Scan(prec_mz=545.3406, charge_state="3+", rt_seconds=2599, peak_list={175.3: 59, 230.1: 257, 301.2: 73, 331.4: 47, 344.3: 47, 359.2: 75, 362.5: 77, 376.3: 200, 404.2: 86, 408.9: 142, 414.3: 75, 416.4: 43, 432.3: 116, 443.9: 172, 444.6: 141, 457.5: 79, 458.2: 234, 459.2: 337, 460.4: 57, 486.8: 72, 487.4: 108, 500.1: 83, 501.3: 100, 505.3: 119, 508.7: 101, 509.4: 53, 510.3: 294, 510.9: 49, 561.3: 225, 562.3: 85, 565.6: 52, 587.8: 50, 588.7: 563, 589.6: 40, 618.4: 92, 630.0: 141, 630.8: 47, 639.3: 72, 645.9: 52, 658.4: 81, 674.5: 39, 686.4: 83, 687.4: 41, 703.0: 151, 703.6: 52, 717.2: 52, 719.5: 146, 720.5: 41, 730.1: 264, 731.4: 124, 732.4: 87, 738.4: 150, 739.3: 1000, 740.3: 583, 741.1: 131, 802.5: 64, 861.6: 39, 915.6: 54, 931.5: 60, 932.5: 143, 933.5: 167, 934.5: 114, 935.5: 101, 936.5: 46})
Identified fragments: 344.3 b1; 376.3 y1; 408.9 b3^2; 458.2 b4^2; 459.2 b2; 460.4 b2 iso1; 505.3 y2; 508.7 b5^2; 565.6 b6^2; 588.7 y6^2; 618.4 y3; 630.0 b7^2; 645.9 y7^2; 719.5 y4; 720.5 y4 iso1; 915.6 b4
Shortlist:
1. [TMT6plex]-NDK[TMT6plex]VTIEK[TMT6plex], almost certain
Modified residues: a TMT 6/10/11-plex tag on the N-terminus, a TMT 6/10/11-plex tag on K3 and a TMT 6/10/11-plex tag on K8 | Precursor mass error: -1.2 ppm | Intensity explained: 28% | Bonds covered: 7 of 7 | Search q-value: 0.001 | From protein: ABC transporter domain-containing protein (PECAL_3P20680, A0A8J2SKK2) | Protein positions: 639-646 | Observed mass: 1633.000 Da | Residues the ladder does not order: none

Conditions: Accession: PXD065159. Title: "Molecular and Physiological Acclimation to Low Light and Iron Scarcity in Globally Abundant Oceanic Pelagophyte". The biological source of the sample is Pelagomonas calceolata. Conditions of this sample: strain: CCMP1756; material: cells; medium: Aquil synthetic seawater; mixed conditions: iron replete, deplete and resupply at high and low light, day and night, plus pooled reference; fraction: 10. The protease here was trypsin. Instrument: LTQ Orbitrap Velos (fragmentation by CID). MS2 resolution: low (0.5 m/z tolerance).